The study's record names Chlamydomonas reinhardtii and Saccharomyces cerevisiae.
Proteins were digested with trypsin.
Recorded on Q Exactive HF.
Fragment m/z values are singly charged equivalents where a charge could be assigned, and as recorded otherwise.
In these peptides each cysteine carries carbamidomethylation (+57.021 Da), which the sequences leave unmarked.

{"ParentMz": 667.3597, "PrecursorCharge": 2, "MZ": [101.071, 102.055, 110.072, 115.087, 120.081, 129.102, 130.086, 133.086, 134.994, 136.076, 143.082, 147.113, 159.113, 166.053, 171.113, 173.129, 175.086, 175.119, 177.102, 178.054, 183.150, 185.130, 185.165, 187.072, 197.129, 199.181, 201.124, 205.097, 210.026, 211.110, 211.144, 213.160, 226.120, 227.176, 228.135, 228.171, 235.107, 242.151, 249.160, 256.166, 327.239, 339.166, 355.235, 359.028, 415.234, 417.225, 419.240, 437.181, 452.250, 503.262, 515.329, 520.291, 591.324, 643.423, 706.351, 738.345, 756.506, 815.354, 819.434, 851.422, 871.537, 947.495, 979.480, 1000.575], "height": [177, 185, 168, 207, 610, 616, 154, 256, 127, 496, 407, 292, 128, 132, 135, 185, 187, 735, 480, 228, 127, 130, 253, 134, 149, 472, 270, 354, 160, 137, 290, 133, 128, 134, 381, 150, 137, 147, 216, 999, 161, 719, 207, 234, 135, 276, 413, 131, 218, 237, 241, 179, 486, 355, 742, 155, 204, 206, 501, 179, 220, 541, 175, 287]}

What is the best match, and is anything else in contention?
GFEEDIKNIIR [confident]

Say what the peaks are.
y1 175.119, immonium F 120.081, a2 177.102, y5 643.423, b2 205.097, y8 1000.575, y4 515.329, y7 871.537, y6 756.506, immonium E 102.055

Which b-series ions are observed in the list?
b2.

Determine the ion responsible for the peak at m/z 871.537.
m/z 871.537 is identified as y7, representing the last 7 residues (DIKNIIR), charge 1+.

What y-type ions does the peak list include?
y1, y4, y5, y6, y7 and y8.